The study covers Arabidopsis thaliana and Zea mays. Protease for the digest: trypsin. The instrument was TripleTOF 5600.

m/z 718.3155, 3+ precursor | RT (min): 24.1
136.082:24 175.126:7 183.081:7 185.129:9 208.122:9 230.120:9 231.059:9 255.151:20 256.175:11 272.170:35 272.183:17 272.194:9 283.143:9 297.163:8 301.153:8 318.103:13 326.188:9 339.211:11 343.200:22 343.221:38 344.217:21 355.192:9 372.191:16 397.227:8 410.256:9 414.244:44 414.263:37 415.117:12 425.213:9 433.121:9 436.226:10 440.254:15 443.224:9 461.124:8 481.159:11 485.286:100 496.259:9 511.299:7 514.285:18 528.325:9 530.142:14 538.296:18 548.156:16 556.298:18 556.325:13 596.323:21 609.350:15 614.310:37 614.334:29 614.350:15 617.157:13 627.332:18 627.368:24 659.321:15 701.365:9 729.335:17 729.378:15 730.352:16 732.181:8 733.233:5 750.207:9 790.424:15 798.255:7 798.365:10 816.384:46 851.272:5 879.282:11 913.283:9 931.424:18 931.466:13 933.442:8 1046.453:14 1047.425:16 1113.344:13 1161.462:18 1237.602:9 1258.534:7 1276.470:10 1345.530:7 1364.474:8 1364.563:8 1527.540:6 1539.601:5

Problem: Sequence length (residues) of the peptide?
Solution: A total of 22 residues.

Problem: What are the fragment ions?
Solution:
272.170: y2
343.200: y3
414.244: y4
614.334: y6
729.335: y7
816.384: y8
931.424: y9
1046.453: y10
1161.462: y11
1276.470: y12
185.129: b2
256.175: b3
485.286: b6
556.298: b7
627.332: b8
790.424: b9
1539.601: b16
255.151: y2-NH3
326.188: y3-NH3
397.227: y4-NH3
596.323: y6-H2O
798.365: y8-H2O
1345.530: y13-H2O
410.256: b5-H2O
538.296: b7-H2O
609.350: b8-H2O
231.059: int(DD)
301.153: int(AATG)
433.121: int(SDDD)
481.159: int(YSDD)

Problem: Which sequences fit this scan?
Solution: IAAATGAAYSDDDDSDEAAAPR
Confidence in the match: near certain, 99%

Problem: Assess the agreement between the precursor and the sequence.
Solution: The calculated m/z is 718.3137, so the error is +2.5 ppm.

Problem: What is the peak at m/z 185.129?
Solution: The ion at m/z 185.129 is b2, corresponding to the first 2 residues (IA), charge 1+.

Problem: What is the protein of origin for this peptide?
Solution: Transmembrane protein 214-B (Zm00014a_002599, A0A3L6FJC1, Zea mays), residues 94 to 115.

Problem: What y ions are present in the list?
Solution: y2, y3, y4, y6, y7, y8, y9, y10, y11 and y12.